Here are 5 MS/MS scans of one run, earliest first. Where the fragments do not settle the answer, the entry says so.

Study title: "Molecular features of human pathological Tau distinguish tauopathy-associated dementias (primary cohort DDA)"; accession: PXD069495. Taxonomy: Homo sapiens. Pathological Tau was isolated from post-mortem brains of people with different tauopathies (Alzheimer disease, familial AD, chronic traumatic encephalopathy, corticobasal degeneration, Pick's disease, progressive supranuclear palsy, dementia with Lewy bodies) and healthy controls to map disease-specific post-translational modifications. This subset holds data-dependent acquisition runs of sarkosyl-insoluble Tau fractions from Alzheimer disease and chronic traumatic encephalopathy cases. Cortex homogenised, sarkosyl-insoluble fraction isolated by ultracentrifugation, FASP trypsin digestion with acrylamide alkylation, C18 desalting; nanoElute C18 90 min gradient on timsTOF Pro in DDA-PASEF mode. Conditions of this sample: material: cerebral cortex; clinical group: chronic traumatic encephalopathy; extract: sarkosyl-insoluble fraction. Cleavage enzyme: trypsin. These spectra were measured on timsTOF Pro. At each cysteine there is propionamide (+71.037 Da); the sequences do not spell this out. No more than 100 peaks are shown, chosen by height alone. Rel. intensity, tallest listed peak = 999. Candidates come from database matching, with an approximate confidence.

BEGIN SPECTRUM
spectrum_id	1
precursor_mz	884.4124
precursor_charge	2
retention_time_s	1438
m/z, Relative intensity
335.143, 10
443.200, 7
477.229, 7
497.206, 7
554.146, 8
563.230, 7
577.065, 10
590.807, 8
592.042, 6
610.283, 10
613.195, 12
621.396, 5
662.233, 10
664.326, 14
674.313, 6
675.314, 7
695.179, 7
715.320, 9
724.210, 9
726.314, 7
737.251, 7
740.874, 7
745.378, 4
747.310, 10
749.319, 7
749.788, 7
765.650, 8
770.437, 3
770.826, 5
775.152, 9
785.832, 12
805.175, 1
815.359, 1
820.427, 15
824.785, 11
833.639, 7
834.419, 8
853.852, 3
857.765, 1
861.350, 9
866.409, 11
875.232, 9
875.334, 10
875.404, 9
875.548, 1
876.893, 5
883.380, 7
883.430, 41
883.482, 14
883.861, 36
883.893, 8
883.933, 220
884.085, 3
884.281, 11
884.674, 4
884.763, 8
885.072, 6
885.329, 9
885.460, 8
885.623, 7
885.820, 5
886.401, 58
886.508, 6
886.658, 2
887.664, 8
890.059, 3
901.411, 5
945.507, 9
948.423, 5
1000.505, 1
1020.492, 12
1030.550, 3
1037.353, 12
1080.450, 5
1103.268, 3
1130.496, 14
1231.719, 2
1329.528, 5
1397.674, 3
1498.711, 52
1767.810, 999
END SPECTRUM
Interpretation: no peptide assigned

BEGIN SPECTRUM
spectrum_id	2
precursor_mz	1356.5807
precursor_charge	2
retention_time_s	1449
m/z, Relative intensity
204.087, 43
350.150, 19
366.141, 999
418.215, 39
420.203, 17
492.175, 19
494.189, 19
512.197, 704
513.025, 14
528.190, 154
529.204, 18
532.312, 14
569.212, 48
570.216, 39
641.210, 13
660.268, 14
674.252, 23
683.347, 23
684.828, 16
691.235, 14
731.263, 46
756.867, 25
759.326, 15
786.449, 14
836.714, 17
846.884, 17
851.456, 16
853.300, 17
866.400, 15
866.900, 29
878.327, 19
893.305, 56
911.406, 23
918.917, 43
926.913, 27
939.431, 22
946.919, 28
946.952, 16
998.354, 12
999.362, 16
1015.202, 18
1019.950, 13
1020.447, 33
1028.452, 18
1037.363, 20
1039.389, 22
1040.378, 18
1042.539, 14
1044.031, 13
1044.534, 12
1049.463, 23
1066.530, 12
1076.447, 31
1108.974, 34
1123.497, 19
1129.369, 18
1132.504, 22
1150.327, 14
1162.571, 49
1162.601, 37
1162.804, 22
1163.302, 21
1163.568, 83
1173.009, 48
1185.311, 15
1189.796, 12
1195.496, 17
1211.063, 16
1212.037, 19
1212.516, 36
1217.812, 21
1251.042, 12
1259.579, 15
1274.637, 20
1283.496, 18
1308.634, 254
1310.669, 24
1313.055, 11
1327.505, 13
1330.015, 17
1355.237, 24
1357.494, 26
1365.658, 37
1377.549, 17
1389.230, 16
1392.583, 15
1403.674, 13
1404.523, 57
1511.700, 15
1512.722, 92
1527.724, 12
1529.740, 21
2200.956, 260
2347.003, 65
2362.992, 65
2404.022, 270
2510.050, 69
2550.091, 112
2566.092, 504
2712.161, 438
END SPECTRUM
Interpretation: unassigned

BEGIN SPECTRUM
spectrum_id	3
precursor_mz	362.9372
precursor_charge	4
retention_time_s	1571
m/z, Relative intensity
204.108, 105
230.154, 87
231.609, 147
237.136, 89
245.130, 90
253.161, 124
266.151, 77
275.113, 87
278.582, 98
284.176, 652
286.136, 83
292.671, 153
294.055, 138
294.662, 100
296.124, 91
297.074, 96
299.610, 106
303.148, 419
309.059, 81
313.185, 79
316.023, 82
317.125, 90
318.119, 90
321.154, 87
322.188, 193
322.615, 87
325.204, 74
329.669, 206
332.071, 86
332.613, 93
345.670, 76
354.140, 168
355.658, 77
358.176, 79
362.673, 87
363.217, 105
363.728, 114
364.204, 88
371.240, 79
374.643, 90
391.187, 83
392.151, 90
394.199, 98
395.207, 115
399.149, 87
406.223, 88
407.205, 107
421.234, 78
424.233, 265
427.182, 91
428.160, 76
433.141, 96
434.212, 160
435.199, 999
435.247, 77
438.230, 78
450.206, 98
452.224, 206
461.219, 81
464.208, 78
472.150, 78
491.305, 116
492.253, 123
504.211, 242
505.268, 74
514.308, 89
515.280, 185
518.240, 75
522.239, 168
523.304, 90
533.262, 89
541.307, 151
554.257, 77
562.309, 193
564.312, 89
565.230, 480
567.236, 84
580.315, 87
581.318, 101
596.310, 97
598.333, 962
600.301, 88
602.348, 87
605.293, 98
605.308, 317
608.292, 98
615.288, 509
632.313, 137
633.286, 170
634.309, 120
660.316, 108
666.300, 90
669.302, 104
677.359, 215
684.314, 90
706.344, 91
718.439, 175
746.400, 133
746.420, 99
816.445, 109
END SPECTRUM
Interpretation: unassigned

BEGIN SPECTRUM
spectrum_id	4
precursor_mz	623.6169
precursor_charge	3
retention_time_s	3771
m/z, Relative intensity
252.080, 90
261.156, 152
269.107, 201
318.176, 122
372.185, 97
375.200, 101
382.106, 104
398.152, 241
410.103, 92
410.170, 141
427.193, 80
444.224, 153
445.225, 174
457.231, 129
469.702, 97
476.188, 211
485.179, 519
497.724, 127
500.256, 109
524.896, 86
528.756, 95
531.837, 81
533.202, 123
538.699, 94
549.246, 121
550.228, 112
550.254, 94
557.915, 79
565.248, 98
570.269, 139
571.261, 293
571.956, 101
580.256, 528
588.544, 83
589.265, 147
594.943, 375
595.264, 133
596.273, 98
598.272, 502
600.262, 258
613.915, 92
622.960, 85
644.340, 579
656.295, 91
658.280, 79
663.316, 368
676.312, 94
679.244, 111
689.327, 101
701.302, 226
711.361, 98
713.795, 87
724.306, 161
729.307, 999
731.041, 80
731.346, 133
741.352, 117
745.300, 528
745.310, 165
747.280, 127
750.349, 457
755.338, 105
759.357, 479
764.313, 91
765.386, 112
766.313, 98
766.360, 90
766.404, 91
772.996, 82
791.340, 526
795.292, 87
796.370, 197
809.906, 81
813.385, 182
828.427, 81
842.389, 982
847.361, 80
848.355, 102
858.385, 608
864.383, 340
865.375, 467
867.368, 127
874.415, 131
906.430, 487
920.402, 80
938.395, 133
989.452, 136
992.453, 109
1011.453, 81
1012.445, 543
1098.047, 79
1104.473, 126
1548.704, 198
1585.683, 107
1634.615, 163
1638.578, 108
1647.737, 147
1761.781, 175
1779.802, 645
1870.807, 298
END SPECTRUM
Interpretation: MHESLM[+15.9949]LFDSICNNK
Match confidence: 99%
Alternatives: nothing close
Mass error: +1.2 ppm
Share of listed intensity explained: 23%
Stretches of unproven order: M1-H2, D9-I11, N14-K15
Identified fragments: y2 261.156 | b2 269.107 | y3 375.200 | b3 398.152 | b4 485.179 | y8-NH3^2 497.724 | y4 549.246 | a5 570.269 | b5-H2O 580.256 | b10-H2O^2 595.264 | b5 598.272 | y6-H2O 731.346 | b6 745.300 | y7-NH3 847.361 | b7 858.385 | y7 864.383 | y8 1011.453

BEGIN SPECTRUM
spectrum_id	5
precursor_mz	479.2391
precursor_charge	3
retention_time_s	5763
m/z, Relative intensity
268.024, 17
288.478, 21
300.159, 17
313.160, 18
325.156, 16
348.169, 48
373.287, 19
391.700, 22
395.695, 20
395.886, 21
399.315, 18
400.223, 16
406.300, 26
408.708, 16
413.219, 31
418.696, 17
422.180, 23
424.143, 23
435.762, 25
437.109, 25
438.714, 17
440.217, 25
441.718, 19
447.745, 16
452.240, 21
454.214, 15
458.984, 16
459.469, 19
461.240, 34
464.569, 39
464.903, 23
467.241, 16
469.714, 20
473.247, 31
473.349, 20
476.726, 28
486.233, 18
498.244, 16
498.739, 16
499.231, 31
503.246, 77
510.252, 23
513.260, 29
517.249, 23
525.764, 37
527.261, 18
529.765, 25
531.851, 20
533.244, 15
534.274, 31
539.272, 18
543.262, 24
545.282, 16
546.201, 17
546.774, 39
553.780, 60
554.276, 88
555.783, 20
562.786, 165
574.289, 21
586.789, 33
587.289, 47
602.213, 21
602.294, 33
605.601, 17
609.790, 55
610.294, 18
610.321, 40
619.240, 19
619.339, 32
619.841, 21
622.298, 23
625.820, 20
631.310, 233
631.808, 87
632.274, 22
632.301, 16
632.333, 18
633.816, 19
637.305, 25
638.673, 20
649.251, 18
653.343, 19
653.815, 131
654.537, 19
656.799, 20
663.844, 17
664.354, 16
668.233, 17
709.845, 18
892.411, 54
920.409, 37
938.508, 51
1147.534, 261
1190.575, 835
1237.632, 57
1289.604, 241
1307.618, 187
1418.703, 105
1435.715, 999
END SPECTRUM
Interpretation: no reliable match